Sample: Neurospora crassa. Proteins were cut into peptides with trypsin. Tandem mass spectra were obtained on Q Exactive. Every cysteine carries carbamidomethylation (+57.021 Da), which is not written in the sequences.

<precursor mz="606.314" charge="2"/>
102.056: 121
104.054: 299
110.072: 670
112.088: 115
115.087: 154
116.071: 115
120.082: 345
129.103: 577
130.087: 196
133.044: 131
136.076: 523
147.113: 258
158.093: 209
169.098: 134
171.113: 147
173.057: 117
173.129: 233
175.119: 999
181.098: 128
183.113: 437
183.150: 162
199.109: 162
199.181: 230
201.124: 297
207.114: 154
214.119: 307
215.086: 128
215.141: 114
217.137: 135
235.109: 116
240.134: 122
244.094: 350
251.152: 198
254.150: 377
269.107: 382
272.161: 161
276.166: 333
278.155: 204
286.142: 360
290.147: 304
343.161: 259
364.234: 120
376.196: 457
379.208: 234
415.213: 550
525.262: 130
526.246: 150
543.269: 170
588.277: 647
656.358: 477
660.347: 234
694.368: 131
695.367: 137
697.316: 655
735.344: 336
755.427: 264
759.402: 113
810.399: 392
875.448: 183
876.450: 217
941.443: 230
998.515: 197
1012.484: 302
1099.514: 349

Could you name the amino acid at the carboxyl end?
K = lysine.

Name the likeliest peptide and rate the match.
GGVNEVLQHMK (confidence 99%)

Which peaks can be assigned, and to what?
y1	147.11
y2	278.16
y3	415.21
y4	543.27
y5	656.36
y6	755.43
y8	998.52
b3	214.12
y1-H2O	129.10
y1-NH3	130.09
y4-H2O	525.26
y4-NH3	526.25
VNE internal	343.16
LQH internal	379.21
E immonium	102.06
M immonium	104.05
H immonium	110.07

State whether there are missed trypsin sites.
None present.

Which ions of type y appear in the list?
y1, y2, y3, y4, y5, y6 and y8.